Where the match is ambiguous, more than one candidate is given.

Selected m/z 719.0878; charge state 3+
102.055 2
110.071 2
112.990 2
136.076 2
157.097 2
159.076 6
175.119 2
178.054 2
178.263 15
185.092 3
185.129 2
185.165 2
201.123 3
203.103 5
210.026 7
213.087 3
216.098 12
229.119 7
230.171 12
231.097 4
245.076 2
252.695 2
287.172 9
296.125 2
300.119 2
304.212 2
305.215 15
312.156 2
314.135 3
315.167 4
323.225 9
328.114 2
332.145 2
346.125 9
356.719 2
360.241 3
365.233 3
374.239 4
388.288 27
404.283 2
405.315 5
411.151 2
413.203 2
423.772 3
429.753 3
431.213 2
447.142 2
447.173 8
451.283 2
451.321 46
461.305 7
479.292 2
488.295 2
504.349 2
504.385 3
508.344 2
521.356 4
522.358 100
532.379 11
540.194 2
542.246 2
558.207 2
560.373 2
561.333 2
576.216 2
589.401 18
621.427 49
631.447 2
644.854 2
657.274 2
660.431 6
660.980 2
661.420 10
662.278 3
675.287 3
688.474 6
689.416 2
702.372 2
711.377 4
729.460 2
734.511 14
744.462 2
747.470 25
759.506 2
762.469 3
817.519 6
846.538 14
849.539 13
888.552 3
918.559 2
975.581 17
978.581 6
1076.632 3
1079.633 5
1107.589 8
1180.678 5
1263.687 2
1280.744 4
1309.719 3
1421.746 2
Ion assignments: y2 = 522.358; y3 = 621.427; y1 = 451.321; b5 = 747.470; internal-GVK(+304.21) = 589.401; b7 = 975.581; tag ion = 305.215; b6 = 846.538; y4 = 734.511; y5 = 849.539; b3 = 216.098; internal-VK(+304.21) = 532.379; internal-K(+304.21)VE = 661.420; internal-TED = 346.125; a4 = 287.172; internal-TTED = 447.173; internal-VE = 229.119; y6 = 978.581; b2 = 159.076; internal-GVK(+304.21)V = 688.474; y8 = 1180.678; internal-TT = 203.103; y7 = 1079.633; b11²⁺ = 711.377; b4 = 315.167; b5²⁺ = 374.239; internal-ET = 231.097; internal-TT-H2O = 185.092; internal-ETT-H2O = 314.135; internal-VE-CO = 201.123; internal-K(+304.21)VET = 762.469; internal-VK(+304.21)-CO = 504.385; b5-H2O²⁺ = 365.233; y9 = 1309.719; internal-ET-H2O = 213.087; b8 = 1076.632; b6²⁺ = 423.772; b11-H2O²⁺ = 702.372; b7²⁺ = 488.295; internal-ED = 245.076; internal-VK(+304.21)V = 631.447; E immonium = 102.055; b7-H2O²⁺ = 479.292; internal-ETT = 332.145; b11 = 1421.746; y2-H2O = 504.349; b10-H2O²⁺ = 644.854; internal-TED-H2O = 328.114; b5-H2O = 729.460; internal-GV = 157.097; internal-VETT = 431.213
Hits:
* SAGVK(+304.21)VETTEDLVAK(+304.21) (0.99)
Modifications: a TMTpro tag on K5 and a TMTpro tag on K15 | Calculated monoisotopic mass: 2154.2393 Da | Cleavages seen: 13 of 14 | Source protein: Electron transfer flavoprotein subunit beta (Etfb, Q9DCW4) | Protein positions: 234-248 | Protein's organism: Mus musculus | Residues whose order the peaks leave open: S1-A2

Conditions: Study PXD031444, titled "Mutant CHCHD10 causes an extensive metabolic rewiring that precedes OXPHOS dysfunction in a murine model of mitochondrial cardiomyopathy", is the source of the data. Source species: Mus musculus. Sample details: material: heart. Digestion of the proteins employed trypsin. Fragmentation was carried out by HCD, with Orbitrap Fusion Lumos as the instrument.